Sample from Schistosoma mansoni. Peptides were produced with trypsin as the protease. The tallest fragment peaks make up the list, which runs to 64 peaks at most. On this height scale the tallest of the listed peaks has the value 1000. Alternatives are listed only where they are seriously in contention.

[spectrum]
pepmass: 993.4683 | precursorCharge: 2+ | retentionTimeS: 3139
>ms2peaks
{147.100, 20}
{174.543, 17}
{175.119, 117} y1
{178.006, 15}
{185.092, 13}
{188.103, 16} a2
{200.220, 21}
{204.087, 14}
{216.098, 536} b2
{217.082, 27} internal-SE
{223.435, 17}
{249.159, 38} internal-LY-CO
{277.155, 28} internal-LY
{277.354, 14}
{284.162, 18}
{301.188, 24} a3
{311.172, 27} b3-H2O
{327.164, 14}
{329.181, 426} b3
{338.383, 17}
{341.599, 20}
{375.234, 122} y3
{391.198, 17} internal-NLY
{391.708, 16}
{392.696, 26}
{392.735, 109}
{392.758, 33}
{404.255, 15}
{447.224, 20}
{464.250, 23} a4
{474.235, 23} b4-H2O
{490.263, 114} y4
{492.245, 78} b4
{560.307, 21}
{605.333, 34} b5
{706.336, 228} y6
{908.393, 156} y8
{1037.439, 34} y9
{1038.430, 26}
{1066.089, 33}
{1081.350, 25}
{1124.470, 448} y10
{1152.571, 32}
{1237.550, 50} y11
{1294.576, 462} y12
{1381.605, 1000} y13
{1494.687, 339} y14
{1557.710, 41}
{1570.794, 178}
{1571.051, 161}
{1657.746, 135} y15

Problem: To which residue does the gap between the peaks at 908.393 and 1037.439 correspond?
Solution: The observed gap, 129.046, agrees with the residue mass of glutamate (E), 129.043.

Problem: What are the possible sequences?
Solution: TNLYISGLSESDTDDTVR
Chance of being right: 99%

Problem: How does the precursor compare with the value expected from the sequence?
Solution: Compared with the calculated m/z (993.4685), the error amounts to -0.3 ppm.

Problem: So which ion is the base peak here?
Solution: m/z: 1381.605 | Ion: y13 | Description: the last 13 residues (SGLSESDTDDTVR), charge 1+